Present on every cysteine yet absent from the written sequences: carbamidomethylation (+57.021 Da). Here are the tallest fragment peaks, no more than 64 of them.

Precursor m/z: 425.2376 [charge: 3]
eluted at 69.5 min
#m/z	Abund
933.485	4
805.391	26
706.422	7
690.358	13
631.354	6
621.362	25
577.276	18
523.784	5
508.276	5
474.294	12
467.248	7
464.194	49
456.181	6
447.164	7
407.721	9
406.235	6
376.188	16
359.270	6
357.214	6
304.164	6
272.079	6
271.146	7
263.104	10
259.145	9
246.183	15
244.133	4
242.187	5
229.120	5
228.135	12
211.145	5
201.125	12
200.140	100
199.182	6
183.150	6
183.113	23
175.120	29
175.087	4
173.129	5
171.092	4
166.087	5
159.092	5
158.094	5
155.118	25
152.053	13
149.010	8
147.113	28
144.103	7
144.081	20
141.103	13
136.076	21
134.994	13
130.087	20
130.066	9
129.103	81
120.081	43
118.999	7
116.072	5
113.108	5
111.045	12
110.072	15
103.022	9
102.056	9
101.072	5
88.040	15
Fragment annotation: 175.120 y1; 304.164 y2; 464.194 y3; 577.276 y4; 690.358 y5; 805.391 y6; 933.485 y7; 467.248 y7^2; 523.784 y8^2; 228.135 b2; 158.094 y1-NH3; 447.164 y3-NH3; 200.140 a2; 357.214 int(IKD); 88.040 immonium D; 102.056 immonium E
Ranked matches: {"NIIKDILCER": "near certain, 99%"}
PTMs: only the fixed ones; Chemical formula: C54H96N16O17S; Intensity explained: 34%; Backbone bonds with an ion: 8 of 9; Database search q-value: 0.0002; Measured neutral mass: 1272.691 Da

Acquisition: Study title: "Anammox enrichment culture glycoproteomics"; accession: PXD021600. Species in the dataset: Candidatus Kuenenia stuttgartensis and Candidatus Brocadia sapporoensis. The sample: material: enrichment culture biomass. The enzyme used for digestion was trypsin. MS instrument: Q Exactive | fragmentation: HCD.